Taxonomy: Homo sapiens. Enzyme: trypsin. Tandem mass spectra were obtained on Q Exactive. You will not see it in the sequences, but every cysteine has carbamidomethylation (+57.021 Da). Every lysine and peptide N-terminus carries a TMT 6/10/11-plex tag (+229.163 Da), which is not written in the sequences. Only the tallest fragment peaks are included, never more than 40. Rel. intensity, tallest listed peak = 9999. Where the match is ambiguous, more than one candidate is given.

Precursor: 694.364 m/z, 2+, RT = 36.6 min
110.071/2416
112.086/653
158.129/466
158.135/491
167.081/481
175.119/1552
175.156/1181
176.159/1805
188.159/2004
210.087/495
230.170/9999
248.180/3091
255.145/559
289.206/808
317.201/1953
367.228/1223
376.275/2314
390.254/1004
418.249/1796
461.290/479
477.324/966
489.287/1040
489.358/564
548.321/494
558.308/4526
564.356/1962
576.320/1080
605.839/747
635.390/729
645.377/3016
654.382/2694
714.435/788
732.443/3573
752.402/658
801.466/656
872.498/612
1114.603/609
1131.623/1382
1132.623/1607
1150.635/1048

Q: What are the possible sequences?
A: STAS[Phospho]PASTK (99%)

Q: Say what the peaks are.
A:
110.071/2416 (?)
112.086/653 (?)
158.129/466 (?)
158.135/491 (?)
167.081/481 (?)
175.119/1552 (?)
175.156/1181 (?)
176.159/1805 (?)
188.159/2004 (?)
210.087/495 (?)
230.170/9999 (intact tag)
248.180/3091 (?)
255.145/559 (?)
289.206/808 (a1)
317.201/1953 (b1)
367.228/1223 (?)
376.275/2314 (y1)
390.254/1004 (a2)
418.249/1796 (b2)
461.290/479 (a3)
477.324/966 (y2)
489.287/1040 (b3)
489.358/564 (?)
548.321/494 (?)
558.308/4526 (b4-H3PO4)
564.356/1962 (y3)
576.320/1080 (?)
605.839/747 (?)
635.390/729 (y4)
645.377/3016 (parent-H3PO4(2+))
654.382/2694 (?)
714.435/788 (y5-H2O)
732.443/3573 (y5)
752.402/658 (?)
801.466/656 (y6-H3PO4)
872.498/612 (y7-H3PO4)
1114.603/609 (?)
1131.623/1382 (?)
1132.623/1607 (?)
1150.635/1048 (?)

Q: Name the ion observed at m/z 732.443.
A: For m/z 732.443, the assignment is y5: the last 5 residues (PASTK), charge 1+.

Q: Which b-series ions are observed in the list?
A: b1, b2 and b3.